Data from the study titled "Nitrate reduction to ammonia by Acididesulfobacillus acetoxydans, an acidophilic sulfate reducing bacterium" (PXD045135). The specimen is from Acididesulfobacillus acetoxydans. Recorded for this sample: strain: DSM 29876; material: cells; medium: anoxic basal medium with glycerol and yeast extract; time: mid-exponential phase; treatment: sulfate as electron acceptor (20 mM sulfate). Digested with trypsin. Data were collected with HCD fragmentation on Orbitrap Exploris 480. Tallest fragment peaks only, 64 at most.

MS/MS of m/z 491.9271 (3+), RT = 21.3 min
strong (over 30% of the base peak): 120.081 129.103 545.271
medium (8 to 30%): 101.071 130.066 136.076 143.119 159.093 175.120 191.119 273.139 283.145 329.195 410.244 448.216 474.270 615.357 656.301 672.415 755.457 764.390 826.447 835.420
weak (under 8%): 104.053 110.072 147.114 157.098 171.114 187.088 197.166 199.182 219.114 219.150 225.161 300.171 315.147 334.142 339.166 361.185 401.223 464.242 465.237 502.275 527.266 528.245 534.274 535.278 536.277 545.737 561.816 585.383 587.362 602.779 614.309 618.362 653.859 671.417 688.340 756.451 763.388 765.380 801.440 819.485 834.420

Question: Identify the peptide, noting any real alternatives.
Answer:
  MKEILWQPSGER 99%

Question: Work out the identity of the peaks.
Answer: [(101.071, "imm. Q"), (104.053, "imm. M"), (159.093, "imm. W"), (175.120, "y1"), (273.139, "y5^2"), (361.185, "y3"), (401.223, "b6^2"), (448.216, "y4"), (502.275, "b4"), (527.266, "y5-H2O"), (528.245, "y5-NH3"), (545.271, "y5"), (587.362, "a5"), (615.357, "b5"), (656.301, "y6-NH3"), (801.440, "b6")]

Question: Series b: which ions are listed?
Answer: b4, b5 and b6.

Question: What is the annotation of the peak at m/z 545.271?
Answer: The ion y5 accounts for m/z 545.271: the last 5 residues (PSGER), charge 1+.

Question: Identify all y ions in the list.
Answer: y1, y3, y4 and y5.